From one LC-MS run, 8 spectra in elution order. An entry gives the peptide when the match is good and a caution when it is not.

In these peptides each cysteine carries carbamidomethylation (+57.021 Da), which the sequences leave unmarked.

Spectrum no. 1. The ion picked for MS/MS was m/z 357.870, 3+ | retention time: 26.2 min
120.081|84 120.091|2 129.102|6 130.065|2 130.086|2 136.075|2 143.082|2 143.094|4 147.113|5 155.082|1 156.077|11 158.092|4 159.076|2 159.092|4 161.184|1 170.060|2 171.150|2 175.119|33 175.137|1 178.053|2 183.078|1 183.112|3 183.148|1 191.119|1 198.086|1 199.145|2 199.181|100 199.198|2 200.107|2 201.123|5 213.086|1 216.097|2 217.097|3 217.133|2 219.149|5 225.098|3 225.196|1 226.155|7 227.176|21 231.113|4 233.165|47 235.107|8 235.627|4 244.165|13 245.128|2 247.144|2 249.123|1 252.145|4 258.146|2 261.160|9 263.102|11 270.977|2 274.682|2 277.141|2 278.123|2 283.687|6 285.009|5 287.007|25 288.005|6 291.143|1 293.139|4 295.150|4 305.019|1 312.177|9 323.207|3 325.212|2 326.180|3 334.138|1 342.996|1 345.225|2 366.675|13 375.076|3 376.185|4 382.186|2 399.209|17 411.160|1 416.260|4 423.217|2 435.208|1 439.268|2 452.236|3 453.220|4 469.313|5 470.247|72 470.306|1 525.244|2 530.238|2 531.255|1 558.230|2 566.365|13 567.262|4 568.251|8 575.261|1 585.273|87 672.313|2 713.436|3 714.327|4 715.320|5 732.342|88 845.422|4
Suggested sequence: KILEDAHSR via the M+3 peak - fairly confident, 85% or KILEDASHR via the M+3 peak - doubtful, 10%
Theoretical neutral mass: 1067.5724 Da
Ion assignments for the leading candidate: y1-NH3+ at 158.092, y1+ at 175.119, y3++ at 200.107, y4++ at 235.627, y5++ at 293.139, y3-NH3+ at 382.186, y3+ at 399.209, int(DAHS) at 411.160, y4-H2O+ at 452.236, y4-NH3+ at 453.220, y4+ at 470.247, y5-H2O+ at 567.262, y5-NH3+ at 568.251, y5+ at 585.273

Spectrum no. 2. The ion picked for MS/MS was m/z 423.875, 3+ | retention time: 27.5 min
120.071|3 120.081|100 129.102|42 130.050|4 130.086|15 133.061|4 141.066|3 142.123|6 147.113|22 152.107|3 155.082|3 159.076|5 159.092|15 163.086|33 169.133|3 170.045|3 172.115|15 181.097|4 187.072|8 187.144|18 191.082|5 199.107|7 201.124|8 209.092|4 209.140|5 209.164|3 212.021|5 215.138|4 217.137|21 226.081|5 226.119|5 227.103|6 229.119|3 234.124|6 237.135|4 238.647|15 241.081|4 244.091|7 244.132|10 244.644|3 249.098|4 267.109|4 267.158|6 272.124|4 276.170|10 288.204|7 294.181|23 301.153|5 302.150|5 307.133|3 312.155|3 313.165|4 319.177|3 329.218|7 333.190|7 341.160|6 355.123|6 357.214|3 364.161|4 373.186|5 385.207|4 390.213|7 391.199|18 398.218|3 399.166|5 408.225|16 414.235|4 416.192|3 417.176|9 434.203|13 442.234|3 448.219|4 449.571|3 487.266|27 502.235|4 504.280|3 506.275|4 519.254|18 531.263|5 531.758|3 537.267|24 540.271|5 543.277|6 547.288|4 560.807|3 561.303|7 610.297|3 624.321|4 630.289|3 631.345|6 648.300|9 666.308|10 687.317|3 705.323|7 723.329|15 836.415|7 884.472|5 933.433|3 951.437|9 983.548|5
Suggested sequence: (carb)-FKDLGEENFK - fairly confident, 90%
Theoretical neutral mass: 1268.6037 Da
Ion assignments: F immonium at 120.081, y1-H2O+ at 129.102, y1-NH3+ at 130.086, y1+ at 147.113, int(GE-CO) at 159.076, a1+ at 163.086, int(GE) at 187.072, b1+ at 191.082, int(DL-CO) at 201.124, b3-NH3++ at 209.092, int(EN-H2O) at 226.081, int(DL) at 229.119, int(EN) at 244.091, y2-H2O+ at 276.170, y2+ at 294.181, b2-NH3+ at 302.150, b2+ at 319.177, int(KDL) at 357.214, y3-H2O+ at 390.213, y3-NH3+ at 391.199, y3+ at 408.225, int(KDLG) at 414.235, b3-H2O+ at 416.192, b3-NH3+ at 417.176, b3+ at 434.203, y4-H2O+ at 519.254, y9-H2O++ at 531.263, y9-NH3++ at 531.758, y4+ at 537.267, y9++ at 540.271, b4+ at 547.288, y5-H2O+ at 648.300, y5+ at 666.308, y6-H2O+ at 705.323, y6+ at 723.329, y7+ at 836.415, y8-H2O+ at 933.433, y8+ at 951.437

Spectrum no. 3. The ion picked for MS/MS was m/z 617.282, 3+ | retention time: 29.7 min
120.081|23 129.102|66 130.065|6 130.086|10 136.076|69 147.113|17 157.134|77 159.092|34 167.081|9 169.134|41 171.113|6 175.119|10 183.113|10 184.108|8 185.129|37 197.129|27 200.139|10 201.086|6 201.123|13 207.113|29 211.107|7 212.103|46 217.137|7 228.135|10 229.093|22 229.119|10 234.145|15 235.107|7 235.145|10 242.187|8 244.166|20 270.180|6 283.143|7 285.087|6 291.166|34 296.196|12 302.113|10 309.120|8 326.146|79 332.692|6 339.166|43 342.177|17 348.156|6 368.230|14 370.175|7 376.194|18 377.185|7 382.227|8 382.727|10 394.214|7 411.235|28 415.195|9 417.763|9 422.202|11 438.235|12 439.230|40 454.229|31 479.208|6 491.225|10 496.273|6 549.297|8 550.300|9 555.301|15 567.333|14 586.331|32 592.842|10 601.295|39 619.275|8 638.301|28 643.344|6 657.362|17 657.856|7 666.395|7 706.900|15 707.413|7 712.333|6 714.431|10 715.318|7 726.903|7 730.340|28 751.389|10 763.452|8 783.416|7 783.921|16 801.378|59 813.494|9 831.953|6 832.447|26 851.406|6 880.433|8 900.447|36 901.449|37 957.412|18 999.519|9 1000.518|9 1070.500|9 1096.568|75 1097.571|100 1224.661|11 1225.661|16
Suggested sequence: AYWDIMISNHQN(deam)SNR - tentative, 60% or AYWDIMISNHQ(deam)NSNR - doubtful, 5%
Ion assignments for the leading candidate: Y immonium at 136.076, W immonium at 159.092, y1+ at 175.119, a2+ at 207.113, b2+ at 235.107, y3+ at 376.194, y8++ at 479.208, y4+ at 491.225, y5+ at 619.275, y12++ at 715.318, y8+ at 957.412, y9+ at 1070.500

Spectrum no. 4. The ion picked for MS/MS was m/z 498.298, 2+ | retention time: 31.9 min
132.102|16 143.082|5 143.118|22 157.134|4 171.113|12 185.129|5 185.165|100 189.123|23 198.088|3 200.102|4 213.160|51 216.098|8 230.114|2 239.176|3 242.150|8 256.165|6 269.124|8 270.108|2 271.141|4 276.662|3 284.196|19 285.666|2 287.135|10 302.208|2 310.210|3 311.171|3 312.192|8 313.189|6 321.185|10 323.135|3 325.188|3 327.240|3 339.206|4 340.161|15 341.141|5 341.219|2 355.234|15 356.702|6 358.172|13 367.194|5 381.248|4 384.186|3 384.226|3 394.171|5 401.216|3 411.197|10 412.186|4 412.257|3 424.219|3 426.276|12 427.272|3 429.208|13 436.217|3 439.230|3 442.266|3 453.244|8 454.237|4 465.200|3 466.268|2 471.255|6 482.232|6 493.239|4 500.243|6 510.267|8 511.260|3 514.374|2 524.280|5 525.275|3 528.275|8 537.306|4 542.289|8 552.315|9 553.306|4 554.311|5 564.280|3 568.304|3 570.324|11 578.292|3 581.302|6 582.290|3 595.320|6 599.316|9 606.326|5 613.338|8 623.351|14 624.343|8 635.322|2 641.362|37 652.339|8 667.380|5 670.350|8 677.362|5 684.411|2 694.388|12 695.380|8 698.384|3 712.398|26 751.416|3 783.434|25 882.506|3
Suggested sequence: unassigned

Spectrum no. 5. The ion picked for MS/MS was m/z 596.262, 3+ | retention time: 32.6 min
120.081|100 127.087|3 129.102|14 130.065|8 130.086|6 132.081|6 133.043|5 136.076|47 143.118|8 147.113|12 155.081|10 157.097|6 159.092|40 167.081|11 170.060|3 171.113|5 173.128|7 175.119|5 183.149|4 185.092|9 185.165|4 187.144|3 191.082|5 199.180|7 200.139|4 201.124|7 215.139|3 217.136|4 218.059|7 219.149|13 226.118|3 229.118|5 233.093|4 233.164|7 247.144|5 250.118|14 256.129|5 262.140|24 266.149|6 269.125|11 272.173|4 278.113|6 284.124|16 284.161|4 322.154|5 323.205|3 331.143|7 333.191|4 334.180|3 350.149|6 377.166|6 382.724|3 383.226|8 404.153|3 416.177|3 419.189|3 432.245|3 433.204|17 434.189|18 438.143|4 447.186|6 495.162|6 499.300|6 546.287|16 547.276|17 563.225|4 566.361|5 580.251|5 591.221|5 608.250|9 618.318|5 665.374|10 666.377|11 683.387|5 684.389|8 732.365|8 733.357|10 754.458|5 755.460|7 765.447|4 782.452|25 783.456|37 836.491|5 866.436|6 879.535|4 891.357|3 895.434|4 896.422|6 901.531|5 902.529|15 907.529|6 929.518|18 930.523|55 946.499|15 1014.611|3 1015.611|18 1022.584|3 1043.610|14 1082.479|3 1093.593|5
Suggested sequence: NYCGLPGEYWLGN(deam)DK - confident, 98%
Theoretical neutral mass: 1785.7668 Da
Ion assignments: y1-H2O+ at 129.102, y1-NH3+ at 130.086, C(cam) immonium at 133.043, Y immonium at 136.076, y1+ at 147.113, W immonium at 159.092, a2+ at 250.118, y2+ at 262.140, b2+ at 278.113, int(PGE) at 284.124, int(CGL) at 331.143, y3+ at 377.166, y4-H2O+ at 416.177, y4+ at 434.189, b3+ at 438.143, int(PGEY) at 447.186, b4+ at 495.162, y5+ at 547.276, a5+ at 580.251, b5-NH3+ at 591.221, b5+ at 608.250, y6+ at 733.357, y7+ at 896.422, y9+ at 1082.479

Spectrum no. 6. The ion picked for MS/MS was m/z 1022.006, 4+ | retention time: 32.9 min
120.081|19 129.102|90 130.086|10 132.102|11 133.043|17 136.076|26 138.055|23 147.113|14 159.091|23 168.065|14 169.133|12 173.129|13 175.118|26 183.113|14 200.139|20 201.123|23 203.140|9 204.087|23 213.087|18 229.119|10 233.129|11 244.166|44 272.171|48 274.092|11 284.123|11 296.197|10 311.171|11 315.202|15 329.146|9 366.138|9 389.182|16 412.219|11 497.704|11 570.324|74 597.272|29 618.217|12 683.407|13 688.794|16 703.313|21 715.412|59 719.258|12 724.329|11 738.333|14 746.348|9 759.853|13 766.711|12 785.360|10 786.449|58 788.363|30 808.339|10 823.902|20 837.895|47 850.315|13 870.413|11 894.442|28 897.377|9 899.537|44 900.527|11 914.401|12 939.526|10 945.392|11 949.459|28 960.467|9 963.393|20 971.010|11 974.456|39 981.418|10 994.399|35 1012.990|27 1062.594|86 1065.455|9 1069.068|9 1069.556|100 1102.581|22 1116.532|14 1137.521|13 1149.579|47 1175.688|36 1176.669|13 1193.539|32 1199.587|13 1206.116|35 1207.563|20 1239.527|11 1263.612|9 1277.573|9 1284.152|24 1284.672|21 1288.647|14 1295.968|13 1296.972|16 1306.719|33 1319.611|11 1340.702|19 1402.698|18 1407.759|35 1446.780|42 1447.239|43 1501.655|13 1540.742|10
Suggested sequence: KAPDAGGCLHADPDLGVLCPTGCQLQEALLQ(deam)QERPIR - doubtful, 25% or KAPDAGGCLHADPDLGVLCPTGCQLQEALLQQ(deam)ERPIR - doubtful, 25% or KAPDAGGCLHADPDLGVLCPTGCQLQ(deam)EALLQQERPIR - doubtful, 20% or KAPDAGGCLHADPDLGVLCPTGCQ(deam)LQEALLQQERPIR - doubtful, 15%
Ion assignments for the leading candidate: C(cam) immonium at 133.043, y1+ at 175.118, b2-NH3+ at 183.113, b2+ at 200.139, b5-H2O++ at 233.129, int(APD) at 284.123, int(QEA) at 329.146, b4+ at 412.219, b12++ at 597.272, b14++ at 703.313, b15++ at 759.853, y19+++ at 766.711, b16++ at 788.363, b17++ at 837.895, b9+ at 870.413, b18++ at 894.442, b19++ at 974.456, y18++ at 1069.556, y19++ at 1149.579, b12+ at 1193.539, y20++ at 1206.116, y34+++ at 1263.612, y22++ at 1284.152, y35+++ at 1295.968, y23++ at 1340.702

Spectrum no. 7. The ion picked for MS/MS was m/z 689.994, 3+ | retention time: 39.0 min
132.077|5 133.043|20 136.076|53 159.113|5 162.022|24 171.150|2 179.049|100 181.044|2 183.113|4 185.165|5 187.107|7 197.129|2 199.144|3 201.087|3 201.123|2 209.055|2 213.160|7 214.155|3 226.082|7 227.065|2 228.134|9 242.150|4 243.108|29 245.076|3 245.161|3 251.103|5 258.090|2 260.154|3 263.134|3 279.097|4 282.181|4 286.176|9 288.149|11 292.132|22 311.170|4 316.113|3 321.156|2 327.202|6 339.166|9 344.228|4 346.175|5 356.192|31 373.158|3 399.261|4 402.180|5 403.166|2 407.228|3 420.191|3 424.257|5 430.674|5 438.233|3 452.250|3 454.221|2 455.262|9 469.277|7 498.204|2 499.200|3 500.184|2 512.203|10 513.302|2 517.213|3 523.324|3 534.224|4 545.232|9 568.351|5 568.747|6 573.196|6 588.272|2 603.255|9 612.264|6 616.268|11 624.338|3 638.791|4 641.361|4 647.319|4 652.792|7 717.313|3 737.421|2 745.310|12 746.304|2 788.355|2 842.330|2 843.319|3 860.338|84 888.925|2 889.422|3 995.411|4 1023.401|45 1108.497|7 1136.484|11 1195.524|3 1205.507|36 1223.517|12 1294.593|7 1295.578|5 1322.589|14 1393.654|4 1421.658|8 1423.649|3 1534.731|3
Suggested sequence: RMPCAEDYLSVVLNQLC - confident, 99%
Theoretical neutral mass: 2066.9588 Da
Cleavage: one end was not made by the enzyme
Ion assignments: C(cam) immonium at 133.043, Y immonium at 136.076, int(SV-CO) at 159.113, int(VV-CO) at 171.150, y1+ at 179.049, int(LS-H2O) at 183.113, int(VL-CO) at 185.165, int(SV) at 187.107, int(VV) at 199.144, int(AE) at 201.087, int(LS) at 201.123, int(VL) at 213.160, int(QL-CO) at 214.155, int(ED-H2O) at 227.065, int(LN) at 228.134, int(QL) at 242.150, int(NQ) at 243.108, int(ED) at 245.076, int(DY-CO) at 251.103, int(PC) at 258.090, a2+ at 260.154, int(DY) at 279.097, int(SVV) at 286.176, b2+ at 288.149, y2+ at 292.132, int(AED) at 316.113, int(VLN) at 327.202, int(LNQ) at 356.192, b6++ at 373.158, int(LSVV) at 399.261, y3-H2O+ at 402.180, y3-NH3+ at 403.166, y3+ at 420.191, b7++ at 430.674, int(VLNQ) at 455.262, int(LNQL) at 469.277, b8++ at 512.203, y4-NH3+ at 517.213, b4+ at 545.232, b9++ at 568.747, int(PCAED) at 573.196, a5+ at 588.272, b10-H2O++ at 603.255, b10++ at 612.264, b5+ at 616.268, y5+ at 647.319, b11-H2O++ at 652.792, a6+ at 717.313, b6+ at 745.310, b7-H2O+ at 842.330, b7-NH3+ at 843.319, b7+ at 860.338, b15++ at 888.925, b15++ 13C at 889.422, a8+ at 995.411, b8+ at 1023.401, a9+ at 1108.497, b9+ at 1136.484, a10+ at 1195.524, b10-H2O+ at 1205.507, b10+ at 1223.517, a11+ at 1294.593, b11+ at 1322.589, a12+ at 1393.654, b12+ at 1421.658, b13+ at 1534.731

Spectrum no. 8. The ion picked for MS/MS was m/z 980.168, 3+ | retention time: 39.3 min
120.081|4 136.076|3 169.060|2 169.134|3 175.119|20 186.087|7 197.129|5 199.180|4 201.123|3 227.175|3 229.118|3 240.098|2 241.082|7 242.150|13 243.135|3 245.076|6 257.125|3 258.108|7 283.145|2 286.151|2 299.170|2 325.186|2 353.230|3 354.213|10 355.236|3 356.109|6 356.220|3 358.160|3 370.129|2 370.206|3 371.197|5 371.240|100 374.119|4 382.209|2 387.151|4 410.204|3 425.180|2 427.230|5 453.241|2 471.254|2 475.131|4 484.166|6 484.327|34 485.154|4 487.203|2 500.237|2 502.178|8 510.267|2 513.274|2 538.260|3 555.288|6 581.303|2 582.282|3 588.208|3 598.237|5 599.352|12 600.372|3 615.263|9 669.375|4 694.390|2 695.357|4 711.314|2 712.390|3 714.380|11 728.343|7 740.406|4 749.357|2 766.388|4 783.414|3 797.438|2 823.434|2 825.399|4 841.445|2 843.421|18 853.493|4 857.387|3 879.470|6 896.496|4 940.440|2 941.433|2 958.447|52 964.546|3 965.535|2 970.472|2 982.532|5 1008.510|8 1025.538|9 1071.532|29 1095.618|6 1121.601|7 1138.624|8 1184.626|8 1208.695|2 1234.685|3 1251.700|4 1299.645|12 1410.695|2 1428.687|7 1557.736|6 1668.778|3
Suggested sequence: GQAGLQ(deam)RALEILQEEDLIDEDDIPVR via the M+2 peak - fairly confident, 85%
Theoretical neutral mass: 2935.4775 Da
Ion assignments: b2-NH3+ at 169.060, int(PV-CO) at 169.134, y1+ at 175.119, b2+ at 186.087, int(PV) at 197.129, int(IL-CO) at 199.180, int(DL-CO) at 201.123, int(IL) at 227.175, int(DL) at 229.118, b3-NH3+ at 240.098, int(LQ) at 242.150, int(LQ(deam)) at 243.135, int(ED) at 245.076, b3+ at 257.125, int(QE) at 258.108, int(Q(deam)R) at 286.151, y3-H2O+ at 353.230, y3-NH3+ at 354.213, int(ILQ) at 355.236, int(EED-H2O) at 356.109, int(LEI) at 356.220, int(EDL) at 358.160, int(QAGL) at 370.206, y3+ at 371.240, int(EED) at 374.119, int(QEE) at 387.151, b5-NH3+ at 410.204, b5+ at 427.230, int(DEDD) at 475.131, y4+ at 484.327, int(EEDL) at 487.203, int(LQEE) at 500.237, int(QEED) at 502.178, b10++ at 513.274, b6-H2O+ at 538.260, y5+ at 599.352, y6+ at 714.380, b8-NH3+ at 766.388, b8+ at 783.414, y7+ at 843.421, b9-NH3+ at 879.470, b9+ at 896.496, y8-H2O+ at 940.440, y8+ at 958.447, b10-NH3+ at 1008.510, b10+ at 1025.538, y9+ at 1071.532, b11-NH3+ at 1121.601, b11+ at 1138.624, y10+ at 1184.626, b12-NH3+ at 1234.685, b12+ at 1251.700, y11+ at 1299.645, y12+ at 1428.687, y13+ at 1557.736

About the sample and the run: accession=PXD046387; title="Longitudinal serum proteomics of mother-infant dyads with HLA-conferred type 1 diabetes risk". The sample is from Homo sapiens. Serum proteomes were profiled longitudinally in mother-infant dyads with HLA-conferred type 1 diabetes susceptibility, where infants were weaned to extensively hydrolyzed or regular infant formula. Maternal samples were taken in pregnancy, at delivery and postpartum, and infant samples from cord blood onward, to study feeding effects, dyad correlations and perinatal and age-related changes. Experimental condition: material: cord blood serum; clinical group: HLA-conferred type 1 diabetes risk; time: birth. Proteolysis was carried out with trypsin. The spectra come from Q Exactive HF, and fragmentation was by HCD.